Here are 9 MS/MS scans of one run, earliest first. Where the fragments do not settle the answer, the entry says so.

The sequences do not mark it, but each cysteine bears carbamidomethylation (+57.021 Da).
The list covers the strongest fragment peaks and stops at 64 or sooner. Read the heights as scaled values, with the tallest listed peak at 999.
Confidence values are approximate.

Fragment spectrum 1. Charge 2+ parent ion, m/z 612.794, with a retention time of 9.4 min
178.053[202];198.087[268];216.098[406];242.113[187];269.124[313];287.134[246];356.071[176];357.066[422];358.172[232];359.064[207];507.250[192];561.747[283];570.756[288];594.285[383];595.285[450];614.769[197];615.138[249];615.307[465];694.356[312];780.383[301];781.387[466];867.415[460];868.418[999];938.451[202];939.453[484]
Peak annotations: 507.250 y5, 594.285 y6 +S, 780.383 y8 +SV, 867.415 y9 +S, 938.451 y10 +A, 216.098 b3 +AGS, 287.134 b4 +A, 358.172 b5 +A, 198.087 b3-H2O, 269.124 b4-H2O
Peptide: AGSAASSVSSASSR - fairly confident, 90%
Backbone bonds with an ion: 6 of 13
Measured neutral mass: 1223.573 Da

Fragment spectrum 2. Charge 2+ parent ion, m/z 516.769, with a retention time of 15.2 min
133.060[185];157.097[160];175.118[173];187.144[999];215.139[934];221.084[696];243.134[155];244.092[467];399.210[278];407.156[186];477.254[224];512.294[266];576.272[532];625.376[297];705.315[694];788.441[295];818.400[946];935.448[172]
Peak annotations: 175.118 y1 +R, 399.210 y3 +HS, 512.294 y4 +I, 625.376 y5 +L, 788.441 y6 +Y, 244.092 b2 +DQ, 407.156 b3 +Y
Peptide: DQYLIHSR isolated at M+1 - confident, 98%
Backbone bonds with an ion: 5 of 7
Measured neutral mass: 1031.523 Da (M+1 peak)

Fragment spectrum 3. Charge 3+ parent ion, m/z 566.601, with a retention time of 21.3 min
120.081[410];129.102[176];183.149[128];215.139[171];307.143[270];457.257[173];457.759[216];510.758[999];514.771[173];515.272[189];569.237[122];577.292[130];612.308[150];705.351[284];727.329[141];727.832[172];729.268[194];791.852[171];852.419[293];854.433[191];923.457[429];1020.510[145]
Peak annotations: 307.143 y2 +CK, 569.237 y4 +FD, 729.268 y5 +C, 727.329 y12²⁺, 791.852 y13²⁺ +E, 854.433 b8, 129.102 y1-H2O, 215.139 a2, 120.081 immonium F, 727.832 y12²⁺ 13C
Peptide: LEARPTADLCFDCK isolated at M+2 - fairly confident, 90%
Backbone bonds with an ion: 6 of 13
Measured neutral mass: 1696.781 Da (M+2 peak)

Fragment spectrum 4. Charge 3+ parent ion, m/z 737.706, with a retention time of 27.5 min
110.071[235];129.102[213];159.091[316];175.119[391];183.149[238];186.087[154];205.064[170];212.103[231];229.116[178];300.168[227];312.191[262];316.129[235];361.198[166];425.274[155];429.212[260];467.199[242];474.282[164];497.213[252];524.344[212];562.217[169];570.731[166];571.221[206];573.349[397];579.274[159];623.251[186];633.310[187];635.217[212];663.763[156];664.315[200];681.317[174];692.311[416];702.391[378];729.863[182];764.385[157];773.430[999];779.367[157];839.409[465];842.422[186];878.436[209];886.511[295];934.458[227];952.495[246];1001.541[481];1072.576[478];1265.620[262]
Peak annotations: 175.119 y1 +R, 361.198 y2 +W, 474.282 y3 +L, 573.349 y4 +V, 702.391 y5 +E, 773.430 y6 +A, 886.511 y7 +I, 1001.541 y8 +D, 1072.576 y9 +A, 110.071 immonium H, 159.091 immonium W
Peptide: AKSGHPGAPM[+15.9949]GMADIAEVLWR isolated at M+1 - tentative, 50%; AKSGHPGAPMGM[+15.9949]ADIAEVLWR isolated at M+1 - tentative, 40%
Measured neutral mass: 2210.096 Da (M+1 peak)

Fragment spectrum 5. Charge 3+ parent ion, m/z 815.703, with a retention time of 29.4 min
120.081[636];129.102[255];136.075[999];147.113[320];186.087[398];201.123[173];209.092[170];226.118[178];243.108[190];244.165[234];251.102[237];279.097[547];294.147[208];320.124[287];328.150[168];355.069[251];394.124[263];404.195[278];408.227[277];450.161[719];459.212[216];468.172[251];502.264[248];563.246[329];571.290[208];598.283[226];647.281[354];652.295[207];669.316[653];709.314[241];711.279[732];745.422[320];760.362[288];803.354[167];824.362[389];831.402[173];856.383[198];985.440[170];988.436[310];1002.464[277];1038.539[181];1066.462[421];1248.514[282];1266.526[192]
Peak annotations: 147.113 y1 +K, 294.147 y2 +M[+15.9949], 711.279 y5 +CEQ, 824.362 y6 +L, 1066.462 y9 +GNA, 226.118 b2 +QP, 598.283 b6, 669.316 b7 +A, 988.436 b10 +GFD, 1266.526 b12 +YD, 129.102 y1-H2O, 404.195 y3-H2O, 647.281 y5-CH4SO, 760.362 y6-CH4SO, 831.402 y7-CH4SO, 1002.464 y9-CH4SO, 209.092 b2-NH3, 468.172 b5-NH3, 652.295 b7-NH3, 709.314 b8-NH3, 856.383 b9-NH3, 1248.514 b12-H2O, 186.087 int NA, 201.123 int SI, 243.108 int GNA, 251.102 int DY-CO, 279.097 int DY, 320.124 int GFD, 394.124 int DYD, 120.081 immonium F, 136.075 immonium Y
Peptide: QPDGSIAGFDYDIGNALCEQM[+15.9949]K - fairly confident, 90%
Backbone bonds with an ion: 10 of 21
Measured neutral mass: 2444.087 Da

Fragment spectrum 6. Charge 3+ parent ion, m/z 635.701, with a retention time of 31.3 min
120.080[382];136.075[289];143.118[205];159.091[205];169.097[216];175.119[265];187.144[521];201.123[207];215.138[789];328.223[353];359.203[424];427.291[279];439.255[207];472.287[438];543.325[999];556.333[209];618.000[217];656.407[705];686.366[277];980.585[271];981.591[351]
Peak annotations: 175.119 y1 +R, 359.203 y3 +SP, 472.287 y4 +L, 543.325 y5 +A, 656.407 y6 +L, 980.585 y10, 215.138 b2 +TL, 328.223 b3 +L, 427.291 b4 +V, 556.333 b5 +E, 187.144 a2, 169.097 int PA, 201.123 int LS, 439.255 int LVEP, 981.591 y10 13C
Peptide: TLLVEPAAEGPGILALSPR isolated at M+1 - confident, 99%
Backbone bonds with an ion: 10 of 18
Measured neutral mass: 1904.081 Da (M+1 peak)

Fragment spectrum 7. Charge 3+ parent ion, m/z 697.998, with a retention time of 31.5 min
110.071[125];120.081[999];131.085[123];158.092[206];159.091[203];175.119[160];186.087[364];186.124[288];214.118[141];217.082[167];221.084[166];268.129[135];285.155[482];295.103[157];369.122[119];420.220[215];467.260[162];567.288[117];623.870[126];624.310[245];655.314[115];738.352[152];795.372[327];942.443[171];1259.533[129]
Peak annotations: 175.119 y1 +R, 420.220 y4 +TGS, 567.288 y5 +F, 624.310 y6 +G, 738.352 y7 +N, 795.372 y8 +G, 942.443 y9 +F, 1259.533 y12 +DSD, 186.087 b2 +NA, 285.155 b3 +V, 268.129 b3-NH3, 158.092 a2, 217.082 int TD, 120.081 immonium F
Peptide: NAVVSLFTDSDFGNGFTGSR isolated at M+1 - confident, 99%
Backbone bonds with an ion: 10 of 19
Measured neutral mass: 2090.972 Da (M+1 peak)

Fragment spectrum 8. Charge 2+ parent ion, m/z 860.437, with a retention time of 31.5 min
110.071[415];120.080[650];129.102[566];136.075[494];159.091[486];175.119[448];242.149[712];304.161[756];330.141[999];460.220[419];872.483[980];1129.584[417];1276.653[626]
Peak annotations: 175.119 y1 +R, 304.161 y2 +E, 872.483 y8, 1129.584 y10 +QE, 1276.653 y11 +F, 330.141 b3 +SNQ, 242.149 int QL, 120.080 immonium F
Peptide: SNQLFQEGLGLLDER isolated at M+1 - fairly confident, 90%
Backbone bonds with an ion: 6 of 14
Measured neutral mass: 1718.859 Da (M+1 peak)

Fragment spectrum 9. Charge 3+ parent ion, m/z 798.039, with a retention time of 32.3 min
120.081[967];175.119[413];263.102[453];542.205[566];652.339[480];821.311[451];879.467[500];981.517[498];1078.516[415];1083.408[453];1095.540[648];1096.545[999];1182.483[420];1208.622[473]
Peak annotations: 175.119 y1 +R, 652.339 y5, 879.467 y7 +NL, 1095.540 y9 +DT, 1208.622 y10 +I, 821.311 b6, 1083.408 b8 +FD, 542.205 b8²⁺, 1182.483 b9 +V, 1078.516 y9-NH3, 263.102 int FD, 120.081 immonium F, 1096.545 y9 13C
Peptide: M[+15.9949]KDDEWFDVIDTNLNSLYR isolated at M+2 - fairly confident, 90%
Backbone bonds with an ion: 7 of 18
Measured neutral mass: 2391.095 Da (M+2 peak)

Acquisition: Experimental condition: material: biological traces on historical clothing; extract: SDS-PAGE single band, trypsin digest. The digesting enzyme was trypsin. MS instrument: Orbitrap Astral.